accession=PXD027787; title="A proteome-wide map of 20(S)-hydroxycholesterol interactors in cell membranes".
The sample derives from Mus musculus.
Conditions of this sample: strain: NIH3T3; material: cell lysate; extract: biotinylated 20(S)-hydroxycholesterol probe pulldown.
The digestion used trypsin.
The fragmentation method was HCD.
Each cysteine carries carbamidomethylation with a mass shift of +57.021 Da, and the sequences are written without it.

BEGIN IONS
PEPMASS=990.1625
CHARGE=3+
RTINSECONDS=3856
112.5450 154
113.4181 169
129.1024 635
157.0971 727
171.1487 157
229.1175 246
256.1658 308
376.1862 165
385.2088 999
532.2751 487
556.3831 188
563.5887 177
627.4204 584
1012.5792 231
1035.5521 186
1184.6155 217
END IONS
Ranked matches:
  [Carbamyl]-IVEFLQSFDEITAM[Oxidation]TGDGVNDAPALKK (low, 40%)
Peak annotations:
556.3831 y5+
627.4204 y6+
1012.5792 y10+
157.0971 b1+
256.1658 b2+
385.2088 b3+
532.2751 b4+
129.1024 a1+
229.1175 internal VE
376.1862 internal VEF